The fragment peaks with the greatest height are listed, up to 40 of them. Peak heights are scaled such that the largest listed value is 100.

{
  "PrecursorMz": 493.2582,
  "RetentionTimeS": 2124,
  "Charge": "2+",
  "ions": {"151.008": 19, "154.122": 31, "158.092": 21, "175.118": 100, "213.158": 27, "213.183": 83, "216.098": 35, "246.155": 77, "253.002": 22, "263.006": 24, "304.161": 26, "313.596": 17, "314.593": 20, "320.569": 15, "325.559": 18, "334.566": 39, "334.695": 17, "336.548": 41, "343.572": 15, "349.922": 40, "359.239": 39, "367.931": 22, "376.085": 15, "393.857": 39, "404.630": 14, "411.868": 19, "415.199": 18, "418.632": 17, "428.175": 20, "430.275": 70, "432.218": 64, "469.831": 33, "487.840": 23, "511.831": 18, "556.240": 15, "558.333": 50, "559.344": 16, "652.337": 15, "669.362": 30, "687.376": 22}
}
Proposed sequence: (pyro)-QTSQQAIAR [almost certain]
Modifications: cyclisation to pyroglutamate on the N-terminus | Chemical formula: C40H68N14O15 | Mass error: +3.0 ppm | Explained intensity: 34% | Protein: VWFA domain-containing protein (CHLRE_12g500550v5, A0A2K3D393) | Position in protein: 200-208 | Taxon: Chlamydomonas reinhardtii | Order taken from the database: Q1-Q4
Fragment ions:
y1-NH3 158.09
y1 175.12
y2 246.16
y3 359.24
b4 428.18
y4 430.28
b5 556.24
y5 558.33
y6-NH3 669.36

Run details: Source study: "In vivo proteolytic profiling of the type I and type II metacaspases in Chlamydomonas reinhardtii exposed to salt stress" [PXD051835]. The sample analysed here came from Chlamydomonas reinhardtii. Cell lysis, protein N-termini and lysines butyrylated with light (wild type) or heavy 13C4 (mutant) NHS-butyrate, 1:1 mixing, ArgC-like trypsin digestion, SCX N-terminal peptide enrichment, methionine oxidation; nanoLC C18, Q Exactive HF DDA top-8. The sample: material: cells; extract: N-terminal peptides enriched by strong cation exchange; mix: wild type (light label) and metacaspase mutant (heavy label). Cleaved with trypsin. Measured on Q Exactive HF (HCD).